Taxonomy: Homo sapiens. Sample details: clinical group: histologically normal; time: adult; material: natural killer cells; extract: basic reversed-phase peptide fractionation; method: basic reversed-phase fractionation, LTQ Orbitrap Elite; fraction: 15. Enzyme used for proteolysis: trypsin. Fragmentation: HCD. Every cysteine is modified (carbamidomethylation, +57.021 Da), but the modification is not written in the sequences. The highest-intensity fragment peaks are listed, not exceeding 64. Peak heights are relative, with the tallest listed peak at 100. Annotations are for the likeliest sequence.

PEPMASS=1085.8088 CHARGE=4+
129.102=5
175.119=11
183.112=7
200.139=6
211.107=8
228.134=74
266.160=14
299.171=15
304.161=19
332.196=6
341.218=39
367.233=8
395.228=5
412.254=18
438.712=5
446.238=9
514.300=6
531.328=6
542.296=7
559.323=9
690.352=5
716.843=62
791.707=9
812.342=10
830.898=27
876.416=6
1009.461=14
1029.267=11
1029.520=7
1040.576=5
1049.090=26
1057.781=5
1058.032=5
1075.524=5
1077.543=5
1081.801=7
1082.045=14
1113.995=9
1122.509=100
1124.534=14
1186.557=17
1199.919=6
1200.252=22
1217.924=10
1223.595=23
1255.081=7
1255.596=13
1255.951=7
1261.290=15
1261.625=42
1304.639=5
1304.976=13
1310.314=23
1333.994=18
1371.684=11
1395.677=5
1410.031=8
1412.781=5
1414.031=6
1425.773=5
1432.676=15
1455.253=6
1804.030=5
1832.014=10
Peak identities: 175.12 y1 +R, 304.16 y2 +E, 690.35 y5 +TRE, 876.42 y7 +GE, 438.71 y7(2+), 1432.68 y12, 716.84 y12(2+), 830.90 y14(2+) +ID, 1009.46 y17(2+) +NQD, 1122.51 y19(2+) +PE, 1186.56 y20(2+) +K, 1255.08 y21(2+) +H, 1395.68 y24(2+) +PAL, 1199.92 y30(3+), 1223.60 y31(3+) +A, 1261.29 y32(3+) +I, 1310.31 y33(3+) +F, 1333.99 y34(3+) +A, 1371.68 y35(3+) +L, 228.13 b2 +LN, 341.22 b3 +L, 412.25 b4 +A, 559.32 b5 +F, 1832.01 b16, 1049.09 b18(2+) +HK, 1114.00 y19-NH3(2+), 211.11 b2-NH3, 395.23 b4-NH3, 542.30 b5-NH3, 1040.58 b18-NH3(2+), 200.14 a2, 531.33 a5, 1804.03 a16, 266.16 int. HK, 299.17 int. NLA, 332.20 int. LAF, 446.24 int. NLAF, 1200.25 y30(3+)+i, 1261.63 y32(3+)+i
Likeliest peptide: LNLAFIANLFNRYPALHKPENQDIDWGALEGETREER
Certainty: 90%
Modified residues: none
Chemical formula: C194H295N55O59
Error: +6.6 ppm
Backbone bonds with an ion: 17 of 36
Species: Homo sapiens
Precursor neutral mass: 4339.206 Da
Order taken from the database: L1-N2, N8-Y13, P14-L16, P19-E20, N21-D23, I24-D25, W26-E30, G31-E32, T33-E35